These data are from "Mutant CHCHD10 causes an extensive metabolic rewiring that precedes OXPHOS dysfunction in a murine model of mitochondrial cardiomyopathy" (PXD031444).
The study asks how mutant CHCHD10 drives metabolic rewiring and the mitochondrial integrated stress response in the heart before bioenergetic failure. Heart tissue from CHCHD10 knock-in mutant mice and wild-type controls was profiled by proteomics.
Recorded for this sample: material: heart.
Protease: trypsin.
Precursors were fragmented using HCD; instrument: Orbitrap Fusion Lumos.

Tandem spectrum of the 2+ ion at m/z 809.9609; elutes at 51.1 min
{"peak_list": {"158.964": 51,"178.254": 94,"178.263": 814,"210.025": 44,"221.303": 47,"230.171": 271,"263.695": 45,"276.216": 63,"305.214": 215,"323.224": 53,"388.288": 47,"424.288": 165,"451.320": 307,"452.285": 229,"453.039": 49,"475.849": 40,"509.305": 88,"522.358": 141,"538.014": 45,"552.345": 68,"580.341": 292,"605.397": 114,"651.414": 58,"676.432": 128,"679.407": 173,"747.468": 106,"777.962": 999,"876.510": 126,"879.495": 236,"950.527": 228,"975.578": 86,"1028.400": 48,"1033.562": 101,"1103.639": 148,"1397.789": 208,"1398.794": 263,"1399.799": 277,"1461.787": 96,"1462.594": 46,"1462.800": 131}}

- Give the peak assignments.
  451.320	y1
522.358	y2
452.285	b1
509.305	b2
580.341	b3
679.407	b4
879.495	b6
950.527	b7
605.397	y3-CH4SO
676.432	y4-CH4SO
747.468	y5-CH4SO
876.510	y6-CH4SO
975.578	y7-CH4SO
1103.639	y9-CH4SO
1033.562	b8-CH4SO
424.288	a1
552.345	a3
651.414	a4
777.962	precursor-CH4SO++
305.214	tag ion

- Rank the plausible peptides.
  1. (tmtpro)-FGAVEAAM(ox)AK(tmtpro) (confident, 99%)

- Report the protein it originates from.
  Prostaglandin E synthase 2 (Ptges2, Q8BWM0), residues 269 to 278.

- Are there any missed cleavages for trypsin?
  Zero missed sites.

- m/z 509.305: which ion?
  The ion b2 accounts for m/z 509.305: the first 2 residues (FG), charge 1+.